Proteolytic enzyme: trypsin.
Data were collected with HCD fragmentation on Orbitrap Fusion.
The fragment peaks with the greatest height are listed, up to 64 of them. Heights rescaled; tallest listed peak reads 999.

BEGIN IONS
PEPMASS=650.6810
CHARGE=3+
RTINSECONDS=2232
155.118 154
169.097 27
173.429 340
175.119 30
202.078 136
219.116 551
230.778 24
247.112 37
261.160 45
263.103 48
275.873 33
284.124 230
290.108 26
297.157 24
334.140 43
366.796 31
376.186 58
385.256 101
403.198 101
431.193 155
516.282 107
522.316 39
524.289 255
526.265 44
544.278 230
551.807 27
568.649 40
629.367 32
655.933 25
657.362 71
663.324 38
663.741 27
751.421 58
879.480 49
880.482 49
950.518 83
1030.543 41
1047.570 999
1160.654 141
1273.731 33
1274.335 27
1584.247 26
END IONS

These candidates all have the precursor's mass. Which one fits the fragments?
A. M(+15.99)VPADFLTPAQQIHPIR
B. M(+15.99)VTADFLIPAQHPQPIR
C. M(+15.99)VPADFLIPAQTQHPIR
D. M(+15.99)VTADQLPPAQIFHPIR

The answer is C, M(+15.99)VPADFLIPAQTQHPIR.

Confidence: almost certain
Fragment ions:
m/z 1047.570: y(9)
m/z 219.116: a(2)
m/z 524.289: y(9)^2
m/z 544.278: internal-PADFL
m/z 284.124: internal-PAD
m/z 431.193: internal-PADF
m/z 1160.654: y(10)
m/z 385.256: y(3)
m/z 950.518: y(8)
m/z 657.362: internal-PADFLI
m/z 751.421: y(6)
m/z 376.186: internal-DFL
m/z 880.482: y(7) iso1
m/z 879.480: y(7)
m/z 263.103: internal-DF
m/z 261.160: internal-FL
m/z 526.265: internal-PAQTQ
m/z 334.140: internal-ADF
m/z 1030.543: y(9)-NH3
m/z 568.649: y(15)^3
m/z 522.316: y(4)
m/z 663.324: internal-PAQTQH
m/z 247.112: b(2)
m/z 1273.731: y(11)
m/z 175.119: y(1)
m/z 169.097: internal-PA
m/z 297.157: internal-PAQ